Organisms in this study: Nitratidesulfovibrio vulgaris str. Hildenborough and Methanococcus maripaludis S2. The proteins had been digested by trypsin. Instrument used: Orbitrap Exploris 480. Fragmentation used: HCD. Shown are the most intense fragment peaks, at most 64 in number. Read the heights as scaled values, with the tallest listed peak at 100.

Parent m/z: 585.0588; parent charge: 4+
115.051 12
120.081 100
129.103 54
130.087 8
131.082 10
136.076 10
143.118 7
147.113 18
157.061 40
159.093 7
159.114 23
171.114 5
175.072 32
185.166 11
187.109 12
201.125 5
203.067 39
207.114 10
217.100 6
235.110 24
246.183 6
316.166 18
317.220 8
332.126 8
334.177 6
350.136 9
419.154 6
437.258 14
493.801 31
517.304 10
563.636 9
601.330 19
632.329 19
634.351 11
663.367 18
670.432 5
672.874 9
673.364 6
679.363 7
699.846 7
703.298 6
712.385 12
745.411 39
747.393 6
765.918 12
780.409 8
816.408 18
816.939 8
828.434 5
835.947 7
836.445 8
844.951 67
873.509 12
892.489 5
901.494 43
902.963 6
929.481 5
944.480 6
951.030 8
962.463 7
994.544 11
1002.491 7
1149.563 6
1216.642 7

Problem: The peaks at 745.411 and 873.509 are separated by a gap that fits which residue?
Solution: The gap is 128.098, which matches lysine (K), residue mass 128.095.

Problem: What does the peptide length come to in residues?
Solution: It contains 21 residues.

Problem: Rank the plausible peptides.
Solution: SDFSVIGTWKDDIKIDAEAVK
Probability: 99%

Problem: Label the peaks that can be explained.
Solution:
120.081,immonium F
129.103,y1-H2O
130.087,y1-NH3
143.118,int(IG-CO)
147.113,y1
159.093,immonium W
159.114,y3(2+)
171.114,int(IG)
175.072,a2
187.109,int(SV)
203.067,b2
207.114,int(FS-CO)
217.100,int(FS-H2O)
235.110,int(FS)
246.183,y2
316.166,int(FSV-H2O)
317.220,y3
332.126,b3-H2O
334.177,int(FSV)
350.136,b3
419.154,b4-H2O
437.258,y8(2+)
493.801,y9(2+)
517.304,y5
563.636,y15(3+)
601.330,y16(3+)
632.329,y6
634.351,y17(3+)
663.367,y18(3+)
672.874,y12(2+)
712.385,y19(3+)
745.411,y7
765.918,y13(2+)
835.947,y15-H2O(2+)
836.445,y15-NH3(2+)
844.951,y15(2+)
873.509,y8
892.489,y16-H2O(2+)
901.494,y16(2+)
951.030,y17(2+)
994.544,y18(2+)
1002.491,b18-NH3(2+)
1216.642,y11

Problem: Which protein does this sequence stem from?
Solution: Sulfite reductase, dissimilatory-type subunit alpha (dsvA, P45574, Nitratidesulfovibrio vulgaris), residues 232 to 252.

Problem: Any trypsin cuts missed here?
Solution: n = 2; after K10 and K14.